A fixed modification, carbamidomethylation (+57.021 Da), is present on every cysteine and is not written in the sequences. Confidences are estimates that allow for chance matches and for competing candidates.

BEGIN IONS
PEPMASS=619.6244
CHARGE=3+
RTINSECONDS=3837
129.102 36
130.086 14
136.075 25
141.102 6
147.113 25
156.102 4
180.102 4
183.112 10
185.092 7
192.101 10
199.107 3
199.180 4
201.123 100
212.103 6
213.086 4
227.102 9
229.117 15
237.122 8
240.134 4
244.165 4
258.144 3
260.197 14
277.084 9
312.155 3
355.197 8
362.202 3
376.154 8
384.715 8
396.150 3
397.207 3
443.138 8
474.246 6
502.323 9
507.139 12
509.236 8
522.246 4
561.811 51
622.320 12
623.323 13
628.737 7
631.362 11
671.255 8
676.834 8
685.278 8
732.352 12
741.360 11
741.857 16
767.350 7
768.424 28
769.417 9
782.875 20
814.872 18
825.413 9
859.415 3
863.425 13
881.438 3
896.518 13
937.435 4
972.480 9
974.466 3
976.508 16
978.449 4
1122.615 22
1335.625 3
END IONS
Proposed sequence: DLM(ox)EDDPEKHEELLK
Certainty: firm
Alternatives: none in contention
Mods: oxidation on M3
Calculated mass: 1855.8510 Da
Precursor mass error: +0.2 ppm
Intensity explained: 70%
Bonds covered: 10 of 14
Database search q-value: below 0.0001
Protein's organism: Mytilus edulis
Measured neutral mass: 1855.851 Da
Interpreted peaks:
- y1-H2O, 129.10
- y1-NH3, 130.09
- y1, 147.11
- internal DP-CO, 185.09
- internal PE-CO, 199.11
- a2, 201.12
- internal DP, 213.09
- internal PE, 227.10
- b2, 229.12
- internal EK-H2O, 240.13
- internal EK, 258.14
- y2, 260.20
- internal M(ox)E, 277.08
- b3-CH4SO, 312.16
- internal PEK, 355.20
- b3, 376.15
- y6(2+), 384.72
- internal HEE, 396.15
- y4, 502.32
- internal M(ox)EDD, 507.14
- internal HEEL, 509.24
- y9(2+), 561.81
- y5, 631.36
- b6-CH4SO, 671.26
- y11(2+), 676.83
- y12-H2O(2+), 732.35
- y12(2+), 741.36
- y12(2+)+i, 741.86
- y6, 768.42
- y13-CH4SO(2+), 782.88
- y13(2+), 814.87
- y7, 896.52
- y9, 1122.62

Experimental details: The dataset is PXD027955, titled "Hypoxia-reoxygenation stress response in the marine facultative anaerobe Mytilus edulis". Organism(s): Mytilus edulis. The sample: material: digestive gland mitochondria; extract: phosphoprotein enrichment; treatment: hypoxia-reoxygenation (10 min anoxia, 15 min reoxygenation). The protein sample was treated with trypsin for digestion. Data acquired on Q Exactive.